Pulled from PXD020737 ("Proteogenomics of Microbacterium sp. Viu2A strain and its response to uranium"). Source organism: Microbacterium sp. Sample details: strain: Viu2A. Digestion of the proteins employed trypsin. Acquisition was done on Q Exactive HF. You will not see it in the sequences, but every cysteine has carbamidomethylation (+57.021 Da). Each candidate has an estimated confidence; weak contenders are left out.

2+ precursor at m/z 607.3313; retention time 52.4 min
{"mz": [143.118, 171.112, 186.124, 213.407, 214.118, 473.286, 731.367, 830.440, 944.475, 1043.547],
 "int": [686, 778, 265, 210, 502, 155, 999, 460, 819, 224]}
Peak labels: 143.118 [a2] | 171.112 [b2] | 186.124 [internal-VN-CO] | 214.118 [internal-VN] | 473.286 [y4] | 731.367 [y6] | 830.440 [y7] | 944.475 [y8] | 1043.547 [y9]
Suggested sequence: AVVNVEEIQGR
Confidence in the match: high
Modifications: none | Formula: C51H88N16O18 | Precursor mass error: +1.5 ppm | Matched intensity: 96% | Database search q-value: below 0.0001 | Measured neutral mass: 1212.648 Da